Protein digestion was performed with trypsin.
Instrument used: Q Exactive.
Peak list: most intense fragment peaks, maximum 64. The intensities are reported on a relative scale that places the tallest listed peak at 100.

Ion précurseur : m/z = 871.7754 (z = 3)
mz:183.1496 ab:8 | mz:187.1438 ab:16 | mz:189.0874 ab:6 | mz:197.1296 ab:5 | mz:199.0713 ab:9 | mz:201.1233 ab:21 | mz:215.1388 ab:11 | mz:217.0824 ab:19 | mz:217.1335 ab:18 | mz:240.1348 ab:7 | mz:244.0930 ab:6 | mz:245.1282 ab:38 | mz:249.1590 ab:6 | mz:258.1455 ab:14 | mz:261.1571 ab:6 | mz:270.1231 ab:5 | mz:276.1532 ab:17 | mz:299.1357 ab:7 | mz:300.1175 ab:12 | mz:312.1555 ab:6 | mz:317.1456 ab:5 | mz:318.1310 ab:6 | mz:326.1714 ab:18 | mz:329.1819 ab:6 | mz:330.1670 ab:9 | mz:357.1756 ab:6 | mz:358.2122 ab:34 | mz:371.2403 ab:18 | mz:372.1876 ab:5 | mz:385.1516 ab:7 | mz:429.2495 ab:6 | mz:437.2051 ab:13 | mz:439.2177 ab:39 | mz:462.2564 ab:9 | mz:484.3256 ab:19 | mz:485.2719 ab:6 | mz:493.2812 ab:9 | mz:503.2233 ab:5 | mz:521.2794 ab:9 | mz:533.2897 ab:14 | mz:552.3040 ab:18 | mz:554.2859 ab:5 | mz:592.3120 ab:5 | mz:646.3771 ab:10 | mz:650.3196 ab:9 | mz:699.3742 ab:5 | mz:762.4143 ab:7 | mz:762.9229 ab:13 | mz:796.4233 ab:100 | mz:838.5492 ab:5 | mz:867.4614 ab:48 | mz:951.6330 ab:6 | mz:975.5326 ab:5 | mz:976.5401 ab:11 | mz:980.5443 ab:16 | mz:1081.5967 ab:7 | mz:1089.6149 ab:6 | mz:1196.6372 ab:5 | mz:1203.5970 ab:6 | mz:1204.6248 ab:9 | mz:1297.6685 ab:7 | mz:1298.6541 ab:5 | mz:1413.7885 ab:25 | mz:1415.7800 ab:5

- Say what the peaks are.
  796.4233: y6 | 867.4614: y7 | 439.2177: y3 | 245.1282: internal-PF | 358.2122: internal-PFL | 217.0824: internal-SE | 217.1335: internal-PF-CO | 552.3040: y4 | 276.1532: y2 | 980.5443: y8 | 258.1455: y2-H2O | 300.1175: b3-NH3 | 199.0713: internal-SE-H2O | 330.1670: internal-SEI | 650.3196: b11-NH3^2 | 521.2794: internal-PFLY | 1081.5967: y9 | 299.1357: b3-H2O | 1297.6685: y11 | 244.0930: internal-NE | 189.0874: b2 | 429.2495: internal-LAPF | 312.1555: internal-SEI-H2O | 485.2719: internal-EIKN | 357.1756: internal-NEI | 318.1310: internal-TDT | 699.3742: y5 | 317.1456: b3 | 503.2233: b4 | 372.1876: internal-KNE

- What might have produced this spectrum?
  TSQWSEIKNEITDTLAPFLYEK
Match confidence: 0.99
Runners-up: none
Probably mixed in: TLEDDSMLQLILPVR, 2+, precursor 871.97. Ions: 215.1388: b2 | 371.2403: y3 | 484.3256: y4 | 838.5492: y7 | 951.6330: y8